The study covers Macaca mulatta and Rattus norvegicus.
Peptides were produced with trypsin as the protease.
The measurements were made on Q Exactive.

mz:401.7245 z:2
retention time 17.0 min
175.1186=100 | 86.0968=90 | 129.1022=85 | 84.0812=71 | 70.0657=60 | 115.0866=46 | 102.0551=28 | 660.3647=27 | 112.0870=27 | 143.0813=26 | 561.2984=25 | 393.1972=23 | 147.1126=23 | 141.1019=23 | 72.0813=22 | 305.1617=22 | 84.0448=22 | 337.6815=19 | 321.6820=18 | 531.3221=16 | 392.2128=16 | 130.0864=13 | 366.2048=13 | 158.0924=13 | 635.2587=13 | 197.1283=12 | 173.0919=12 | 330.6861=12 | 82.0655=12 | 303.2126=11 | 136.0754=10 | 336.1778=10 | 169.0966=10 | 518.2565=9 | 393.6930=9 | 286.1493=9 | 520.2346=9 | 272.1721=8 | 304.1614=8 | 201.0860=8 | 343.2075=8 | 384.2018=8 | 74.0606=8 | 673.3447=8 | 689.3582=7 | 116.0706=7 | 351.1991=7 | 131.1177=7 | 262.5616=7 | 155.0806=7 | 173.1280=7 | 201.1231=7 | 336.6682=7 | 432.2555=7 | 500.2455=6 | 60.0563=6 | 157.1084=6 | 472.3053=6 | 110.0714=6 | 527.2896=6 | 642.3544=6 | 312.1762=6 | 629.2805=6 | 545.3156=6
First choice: AAVEEKR [leaning] or AAEEVKR [doubtful]
The evidence is split between these peptides.
Neutral mass: 801.434 Da
Peak annotations for the first candidate: 72.08 immonium V, 84.04 immonium E-18, 84.08 immonium K-17, 102.06 immonium E, 112.09 immonium R-17, 115.09 a2, 143.08 b2, 157.11 y1-18, 158.09 y1-17, 175.12 y1, 303.21 y2, 321.68 y5-18^2, 330.69 y5^2, 366.20 y6^2, 432.26 y3, 561.30 y4, 642.35 y5-18, 660.36 y5